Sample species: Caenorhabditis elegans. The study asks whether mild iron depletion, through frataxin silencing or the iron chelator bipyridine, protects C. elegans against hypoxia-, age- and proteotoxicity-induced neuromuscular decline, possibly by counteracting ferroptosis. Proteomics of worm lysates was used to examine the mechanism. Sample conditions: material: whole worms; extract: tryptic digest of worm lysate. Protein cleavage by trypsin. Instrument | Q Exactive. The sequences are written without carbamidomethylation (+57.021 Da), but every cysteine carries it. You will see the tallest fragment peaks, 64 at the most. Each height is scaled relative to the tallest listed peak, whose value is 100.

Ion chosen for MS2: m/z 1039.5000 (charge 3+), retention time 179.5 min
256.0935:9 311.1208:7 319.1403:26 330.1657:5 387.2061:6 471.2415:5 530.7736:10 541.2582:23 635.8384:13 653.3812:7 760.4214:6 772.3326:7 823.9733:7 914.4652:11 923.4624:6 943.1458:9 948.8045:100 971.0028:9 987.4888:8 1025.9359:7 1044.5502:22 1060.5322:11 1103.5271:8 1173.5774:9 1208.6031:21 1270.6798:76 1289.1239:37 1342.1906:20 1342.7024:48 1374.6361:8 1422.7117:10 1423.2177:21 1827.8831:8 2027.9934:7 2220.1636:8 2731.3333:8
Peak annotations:
y6	760.4214
y8	1060.5322
y8 2+	530.7736
y10	1270.6798
y10 2+	635.8384
y15 2+	914.4652
y16 2+	971.0028
y17 2+	1044.5502
y20 2+	1208.6031
b6	541.2582
b8	772.3326
b3-H2O	256.0935
int. LSE	330.1657
Hits:
1. GTDPGLCAQEFLSENNLPIHYLEEITR: 90%
Chemical formula: C136H210N36O46S | Theoretical neutral mass: 3115.4921 Da | Intensity explained: 37% | Neutral mass: 3115.478 Da